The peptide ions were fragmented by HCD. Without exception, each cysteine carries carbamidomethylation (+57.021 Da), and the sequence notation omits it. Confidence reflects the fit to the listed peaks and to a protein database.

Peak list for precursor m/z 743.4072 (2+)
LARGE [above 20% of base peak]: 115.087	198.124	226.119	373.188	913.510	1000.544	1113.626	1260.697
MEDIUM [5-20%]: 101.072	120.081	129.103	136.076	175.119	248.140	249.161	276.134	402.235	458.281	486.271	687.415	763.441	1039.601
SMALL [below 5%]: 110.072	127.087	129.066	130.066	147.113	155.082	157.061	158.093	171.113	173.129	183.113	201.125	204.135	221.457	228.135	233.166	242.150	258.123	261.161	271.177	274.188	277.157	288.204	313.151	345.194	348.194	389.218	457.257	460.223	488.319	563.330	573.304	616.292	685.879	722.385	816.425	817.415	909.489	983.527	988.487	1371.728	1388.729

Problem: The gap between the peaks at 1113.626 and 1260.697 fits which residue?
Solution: The interval measures 147.071 and matches phenylalanine (F), residue mass 147.068.

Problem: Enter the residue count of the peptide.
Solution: 13 residues in total.

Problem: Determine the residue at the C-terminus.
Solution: R, that is, arginine.

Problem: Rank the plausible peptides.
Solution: PQFLSPEAQSLLR - secure, 99%

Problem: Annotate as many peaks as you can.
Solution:
- immonium Q, 101.072
- immonium F, 120.081
- y1-NH3, 158.093
- int(LS-CO), 173.129
- y1, 175.119
- int(LS-H2O), 183.113
- a2, 198.124
- int(LS), 201.125
- b2, 226.119
- int(FL-CO), 233.166
- int(QF-CO), 248.140
- int(FL), 261.161
- y2-NH3, 271.177
- int(QF), 276.134
- y2, 288.204
- a3, 345.194
- int(FLS), 348.194
- b3, 373.188
- int(QFL), 389.218
- y8^2, 457.257
- b4, 486.271
- y4, 488.319
- b5, 573.304
- y12-H2O^2, 685.879
- y6, 687.415
- y8, 913.510
- y9, 1000.544
- y10, 1113.626
- y11, 1260.697
- y12-NH3, 1371.728

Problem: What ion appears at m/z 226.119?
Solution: The m/z 226.119 peak is b2, meaning the first 2 residues (PQ), charge 1+.

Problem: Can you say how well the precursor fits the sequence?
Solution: The theoretical value, m/z 743.4066, yields a relative error of +0.8 ppm.

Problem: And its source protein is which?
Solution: Ribosomal protein S6 kinase alpha-3 (RPS6KA3, P51812), residues 288 to 300.